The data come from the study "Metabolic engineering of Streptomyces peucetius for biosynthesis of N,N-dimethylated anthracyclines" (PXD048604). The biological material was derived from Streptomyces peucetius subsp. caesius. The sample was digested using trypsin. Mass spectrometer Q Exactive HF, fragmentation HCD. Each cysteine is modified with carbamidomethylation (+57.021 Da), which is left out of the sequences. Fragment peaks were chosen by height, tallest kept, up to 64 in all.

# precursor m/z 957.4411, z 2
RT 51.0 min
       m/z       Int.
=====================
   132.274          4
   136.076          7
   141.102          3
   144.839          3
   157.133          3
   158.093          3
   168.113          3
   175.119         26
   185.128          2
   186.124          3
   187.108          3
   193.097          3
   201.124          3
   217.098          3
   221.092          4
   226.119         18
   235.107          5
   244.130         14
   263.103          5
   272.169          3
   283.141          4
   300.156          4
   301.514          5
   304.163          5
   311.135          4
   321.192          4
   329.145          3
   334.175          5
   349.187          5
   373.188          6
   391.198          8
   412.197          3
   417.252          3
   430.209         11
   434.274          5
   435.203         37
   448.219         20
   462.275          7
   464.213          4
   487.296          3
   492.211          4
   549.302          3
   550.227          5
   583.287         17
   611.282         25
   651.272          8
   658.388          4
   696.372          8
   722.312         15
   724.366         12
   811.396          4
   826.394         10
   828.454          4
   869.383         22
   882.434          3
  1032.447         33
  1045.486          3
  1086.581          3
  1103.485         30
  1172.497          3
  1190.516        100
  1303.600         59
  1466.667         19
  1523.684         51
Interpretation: FDKGYISAYFATDMER (secure, 99%)
Theoretical neutral mass: 1912.8665 Da; Matched intensity: 84%; Organism: Streptomyces peucetius; Measured neutral mass: 1912.868 Da; Residues the ladder does not order: F1-D2
Ion assignments:
136.076 → imm. Y
158.093 → y1-NH3
175.119 → y1
186.124 → internal KG
193.097 → internal GY-CO
201.124 → internal IS
221.092 → internal GY
235.107 → a2
244.130 → internal DK
263.103 → b2
304.163 → y2
334.175 → internal GYI
349.187 → internal KGY
373.188 → b3-H2O
391.198 → b3
430.209 → b4-H2O
435.203 → y3
448.219 → b4
464.213 → internal DKGY
550.227 → y4
583.287 → a5
611.282 → b5
651.272 → y5
696.372 → a6
722.312 → y6
724.366 → b6
811.396 → b7
826.394 → y14^2
869.383 → y7
882.434 → b8
1032.447 → y8
1103.485 → y9
1172.497 → y10-H2O
1190.516 → y10
1303.600 → y11
1466.667 → y12
1523.684 → y13